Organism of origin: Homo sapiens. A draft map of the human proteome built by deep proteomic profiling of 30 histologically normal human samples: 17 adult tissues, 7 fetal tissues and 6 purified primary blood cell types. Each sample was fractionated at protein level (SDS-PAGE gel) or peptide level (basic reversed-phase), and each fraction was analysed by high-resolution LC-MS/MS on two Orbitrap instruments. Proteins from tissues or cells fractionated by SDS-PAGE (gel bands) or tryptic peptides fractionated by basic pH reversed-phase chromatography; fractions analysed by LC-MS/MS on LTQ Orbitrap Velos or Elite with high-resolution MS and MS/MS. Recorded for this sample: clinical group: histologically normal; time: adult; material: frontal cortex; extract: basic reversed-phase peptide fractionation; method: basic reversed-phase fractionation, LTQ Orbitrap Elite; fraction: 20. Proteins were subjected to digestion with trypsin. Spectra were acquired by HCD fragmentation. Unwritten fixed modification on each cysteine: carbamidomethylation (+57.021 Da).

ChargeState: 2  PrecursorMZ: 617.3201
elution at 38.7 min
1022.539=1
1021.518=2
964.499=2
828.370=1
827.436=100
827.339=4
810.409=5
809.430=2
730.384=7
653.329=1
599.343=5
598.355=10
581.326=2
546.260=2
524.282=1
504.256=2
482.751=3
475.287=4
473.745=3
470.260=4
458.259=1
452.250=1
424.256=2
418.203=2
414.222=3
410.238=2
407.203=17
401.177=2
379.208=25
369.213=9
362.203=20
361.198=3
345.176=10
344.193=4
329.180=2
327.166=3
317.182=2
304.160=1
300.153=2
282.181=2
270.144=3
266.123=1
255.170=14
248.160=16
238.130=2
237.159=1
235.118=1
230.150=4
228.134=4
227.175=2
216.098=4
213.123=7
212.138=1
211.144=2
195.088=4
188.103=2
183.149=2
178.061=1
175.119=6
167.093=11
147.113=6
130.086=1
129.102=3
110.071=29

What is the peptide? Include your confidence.
1) [Acetyl]-VAGHPLAQNER (99%)

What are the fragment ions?
y1 (175.119), y2 (304.160), y3 (418.203), y4 (546.260), y6 (730.384), y7 (827.436), y7²⁺ (414.222), y8 (964.499), y8²⁺ (482.751), y9 (1021.518), b2 (213.123), b3 (270.144), b4 (407.203), b5 (504.256), y3-NH3 (401.177), y7-H2O (809.430), y7-NH3 (810.409), y8-H2O²⁺ (473.745), a4 (379.208), int(GH-CO) (167.093), int(PL-CO) (183.149), int(GH) (195.088), int(PL) (211.144), int(HP) (235.118), int(AGH) (266.123), int(PLA) (282.181), int(PLAQ) (410.238), int(PLAQN) (524.282), int(PLAQNE) (653.329), immonium H (110.071)

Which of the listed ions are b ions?
b2, b3, b4 and b5.

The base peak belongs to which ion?
The ion observed at m/z 827.436 is y7. It represents the last 7 residues (PLAQNER), charge 1+.

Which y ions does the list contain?
y1, y2, y3, y4, y6, y7, y8 and y9.

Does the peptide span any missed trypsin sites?
No.